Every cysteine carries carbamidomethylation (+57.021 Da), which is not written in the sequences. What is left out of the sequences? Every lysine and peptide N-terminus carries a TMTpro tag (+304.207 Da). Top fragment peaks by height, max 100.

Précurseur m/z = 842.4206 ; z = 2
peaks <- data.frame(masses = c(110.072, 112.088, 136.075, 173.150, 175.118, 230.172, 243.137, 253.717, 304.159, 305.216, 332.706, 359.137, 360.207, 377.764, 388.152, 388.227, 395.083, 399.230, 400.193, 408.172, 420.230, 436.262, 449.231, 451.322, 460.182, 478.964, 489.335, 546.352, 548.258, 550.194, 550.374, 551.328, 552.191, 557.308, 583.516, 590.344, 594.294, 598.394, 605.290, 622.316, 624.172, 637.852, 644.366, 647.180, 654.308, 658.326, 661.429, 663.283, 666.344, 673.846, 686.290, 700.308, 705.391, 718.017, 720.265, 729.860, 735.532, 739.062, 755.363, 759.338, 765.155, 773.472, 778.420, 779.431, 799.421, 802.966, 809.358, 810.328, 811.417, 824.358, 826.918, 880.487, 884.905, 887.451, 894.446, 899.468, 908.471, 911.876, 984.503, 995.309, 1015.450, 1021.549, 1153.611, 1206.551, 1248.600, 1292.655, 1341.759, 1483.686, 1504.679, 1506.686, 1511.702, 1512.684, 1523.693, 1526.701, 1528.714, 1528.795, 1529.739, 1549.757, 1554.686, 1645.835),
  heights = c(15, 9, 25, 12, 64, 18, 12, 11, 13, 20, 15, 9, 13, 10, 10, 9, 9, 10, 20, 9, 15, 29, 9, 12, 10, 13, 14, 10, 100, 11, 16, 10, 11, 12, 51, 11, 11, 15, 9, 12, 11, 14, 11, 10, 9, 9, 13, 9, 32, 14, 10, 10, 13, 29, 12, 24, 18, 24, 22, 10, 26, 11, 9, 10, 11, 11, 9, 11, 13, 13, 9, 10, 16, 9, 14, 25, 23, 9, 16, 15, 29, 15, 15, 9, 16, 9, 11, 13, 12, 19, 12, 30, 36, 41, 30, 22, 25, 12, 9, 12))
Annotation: y4 at 548.258, y1 at 175.118, b3 at 666.344, b1 at 436.262, b5 at 908.471, y3-NH3 at 400.193, tag ion at 305.216, y10 at 1248.600, b6 at 1021.549, b4 at 779.431, y6-NH3 at 759.338, y5 at 663.283, Imm-R-NH3 at 112.088
Proposed peptide: MTELEIDMNQR (confidence 99%)
Mods: only the fixed ones; Formula: C63[13C]7H119N17[15N]2O24S2; Theoretical neutral mass: 1682.8292 Da; Precursor mass error: -1.5 ppm; Intensity explained: 22%; Bonds covered: 7 of 10; Protein match: Ubiquitin carboxyl-terminal hydrolase 5 (USP5, P45974); Species: Homo sapiens; Measured neutral mass: 1682.827 Da; Residues whose order the peaks leave open: T2-E3, M8-Q10

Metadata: The sample originates from Homo sapiens. Sample conditions: run type: fraction series; material: spinal cord tissue; extract: high-pH reversed-phase peptide fraction; fraction: 57. Cleavage enzyme: trypsin. MS2 spectra: HCD, acquired on Orbitrap Astral.